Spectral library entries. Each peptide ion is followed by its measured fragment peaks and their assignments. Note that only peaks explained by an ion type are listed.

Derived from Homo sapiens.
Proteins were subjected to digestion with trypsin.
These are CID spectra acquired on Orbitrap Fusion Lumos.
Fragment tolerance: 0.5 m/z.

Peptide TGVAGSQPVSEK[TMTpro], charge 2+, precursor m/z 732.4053
258.1 33 b3
329.2 24 b4
451.3 146 y1
452.2 17 y1 isotope
496.4 24 y6++
580.4 95 y2
583.2 279 b7-H2O
601.3 168 b7
602.4 26 b7 isotope
603.9 71 y9++
667.3 176 y3
723.6 261 precursor-H2O++
797.3 39 b9
845.5 48 y5-H2O
863.5 999 y5
864.5 120 y5 isotope
884.4 26 b10
991.6 91 y6
1013.6 31 b11
1078.5 43 y7
1135.6 68 y8
1136.5 21 y8 isotope
How sure: 0.99